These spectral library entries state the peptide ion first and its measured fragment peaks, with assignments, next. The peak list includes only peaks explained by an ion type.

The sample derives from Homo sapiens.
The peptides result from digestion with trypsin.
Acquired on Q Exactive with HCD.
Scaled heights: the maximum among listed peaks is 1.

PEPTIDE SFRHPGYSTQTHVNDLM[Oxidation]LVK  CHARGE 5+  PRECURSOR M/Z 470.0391
207.113 / 0.77 "a2"
235.108 / 0.18 "b2"
246.182 / 0.19 "y2"
341.675 / 0.15 "b6^2"
359.267 / 0.25 "y3"
391.209 / 0.18 "b3"
423.205 / 0.13 "b7^2"
442.304 / 0.19 "y4-CH4SO"
457.240 / 0.10 "precursor-CH4SO^5"
457.441 / 0.17 "precursor-CH4SO^5+i"
457.642 / 0.14 "precursor-CH4SO^5+2i"
466.721 / 0.08 "b8^2"
467.223 / 0.15 "b12^3"
506.302 / 0.38 "y4"
528.269 / 0.64 "b4"
538.258 / 0.17 "b14^3"
576.602 / 1.00 "b15^3"
581.275 / 0.12 "b10^2"
864.399 / 0.21 "b15^2"
Probability correct: 99%

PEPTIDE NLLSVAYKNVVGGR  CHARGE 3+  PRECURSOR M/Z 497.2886
183.113 / 0.22 "LS-H2O internal"
187.108 / 0.11 "SV internal"
200.140 / 1.00 "a2"
201.123 / 0.15 "LS internal"
228.135 / 0.25 "b2"
258.145 / 0.14 "SVA internal"
289.162 / 0.28 "y3"
292.166 / 0.10 "YK internal"
341.219 / 0.15 "b3"
365.222 / 0.07 "y7^2"
371.232 / 0.06 "LSVA internal"
388.231 / 0.39 "y4"
446.754 / 0.14 "y8^2"
482.272 / 0.32 "y9^2"
487.297 / 0.17 "y5"
531.810 / 0.17 "y10^2"
575.324 / 0.59 "y11^2"
584.320 / 0.06 "y6-NH3"
601.342 / 0.60 "y6"
623.356 / 0.11 "y12-NH3^2"
631.865 / 0.74 "y12^2"
688.406 / 0.06 "y13^2"
729.437 / 0.44 "y7"
892.504 / 0.48 "y8"
963.537 / 0.38 "y9"
Probability correct: 99%

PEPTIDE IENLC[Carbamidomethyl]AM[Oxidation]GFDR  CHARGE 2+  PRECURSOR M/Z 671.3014
215.139 / 0.80 "a2"
243.134 / 0.62 "b2"
357.177 / 0.76 "b3"
494.230 / 0.33 "y4"
641.271 / 0.27 "y5"
648.309 / 0.38 "y6-CH4SO"
712.307 / 0.72 "y6"
808.342 / 0.66 "y7-CH4SO"
872.336 / 1.00 "y7"
921.422 / 0.26 "y8-CH4SO"
985.417 / 0.28 "y8"
1035.470 / 0.52 "y9-CH4SO"
1099.465 / 0.68 "y9"
1228.509 / 0.19 "y10"
Probability correct: 99%